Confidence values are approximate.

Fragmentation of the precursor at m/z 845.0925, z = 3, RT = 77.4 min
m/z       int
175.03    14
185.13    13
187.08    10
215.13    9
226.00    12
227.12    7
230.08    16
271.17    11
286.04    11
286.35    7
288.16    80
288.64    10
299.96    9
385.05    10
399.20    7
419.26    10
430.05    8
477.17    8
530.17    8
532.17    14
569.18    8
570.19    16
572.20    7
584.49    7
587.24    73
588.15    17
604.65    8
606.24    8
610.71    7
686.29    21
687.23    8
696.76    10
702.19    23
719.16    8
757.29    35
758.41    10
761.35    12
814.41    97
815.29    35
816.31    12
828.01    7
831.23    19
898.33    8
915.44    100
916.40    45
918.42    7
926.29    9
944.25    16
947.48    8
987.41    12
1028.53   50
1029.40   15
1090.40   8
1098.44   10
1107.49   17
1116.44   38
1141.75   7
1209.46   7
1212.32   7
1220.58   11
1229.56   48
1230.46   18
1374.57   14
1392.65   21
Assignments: y(9) = 915.44, y(8) = 814.41, y(2) = 288.16, y(5) = 587.24, y(10) = 1028.53, b(12) = 1229.56, y(9) M+1 = 916.40, b(11) = 1116.44, y(7) = 757.29, b(13) = 1392.65, y(6) = 686.29, y(15)^2 = 831.23, b(12) M+1 = 1230.46, y(5) M+1 = 588.15, y(5)-17 = 570.19, y(10) M+1 = 1029.40, y(1) = 175.03, b(13)-18 = 1374.57, b(2) = 185.13, b(10) = 987.41, b(3) = 286.04, y(2)-17 = 271.17, y(7) M+1 = 758.41, b(11)-18 = 1098.44, b(13)^2 = 696.76, y(5)-18 = 569.18, y(9)-17 = 898.33, y(6) M+1 = 687.23, b(12)-18^2 = 606.24, y(11) = 1141.75
Candidates, best first:
1) ALTPQC[Carbamidomethyl]GSGDELYIITGAVPSDLR: 0.99
Mods: carbamidomethylation on C6
Chemical formula: C109H177N29O38S
Monoisotopic mass: 2532.2530 Da
Precursor error: +1.1 ppm
Share of listed intensity explained: 70%
Backbone bonds with an ion: 15 of 23
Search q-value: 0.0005
Neutral mass: 2532.256 Da

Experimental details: Enzyme: trypsin. Frag. method: HCD. Low-resolution MS/MS; allow 0.5 m/z on fragment masses.